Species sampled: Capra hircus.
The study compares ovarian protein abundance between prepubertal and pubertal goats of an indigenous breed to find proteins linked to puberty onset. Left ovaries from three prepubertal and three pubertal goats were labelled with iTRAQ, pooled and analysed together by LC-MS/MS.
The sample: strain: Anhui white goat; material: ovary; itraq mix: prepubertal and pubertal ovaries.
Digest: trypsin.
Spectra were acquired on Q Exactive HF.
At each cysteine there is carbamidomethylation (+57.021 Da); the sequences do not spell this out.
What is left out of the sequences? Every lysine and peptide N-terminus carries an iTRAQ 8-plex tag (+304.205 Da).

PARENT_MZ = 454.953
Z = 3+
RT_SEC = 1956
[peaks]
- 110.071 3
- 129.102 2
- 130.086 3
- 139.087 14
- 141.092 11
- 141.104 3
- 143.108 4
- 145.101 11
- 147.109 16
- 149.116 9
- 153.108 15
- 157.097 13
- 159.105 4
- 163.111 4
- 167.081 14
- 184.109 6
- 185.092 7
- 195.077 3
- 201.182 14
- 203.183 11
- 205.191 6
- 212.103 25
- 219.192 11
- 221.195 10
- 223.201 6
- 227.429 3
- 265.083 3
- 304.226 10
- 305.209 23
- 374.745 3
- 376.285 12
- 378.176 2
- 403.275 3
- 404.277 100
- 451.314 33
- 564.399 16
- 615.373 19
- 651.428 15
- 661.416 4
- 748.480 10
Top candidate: VPNPSLK - 0.98
Monoisotopic mass: 1361.8492 Da
Backbone bonds with an ion: 5 of 6
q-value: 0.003
Order not fixed by the main ion series: P2-N3
Explained peaks: 451.31 = y1 | 564.40 = y2 | 651.43 = y3 | 748.48 = y4 | 374.75 = y4++ | 404.28 = b1 | 615.37 = b3 | 376.29 = a1 | 157.10 = int(PS-CO) | 167.08 = int(PS-H2O) | 185.09 = int(PS) | 212.10 = int(PN) | 305.21 = cleaved tag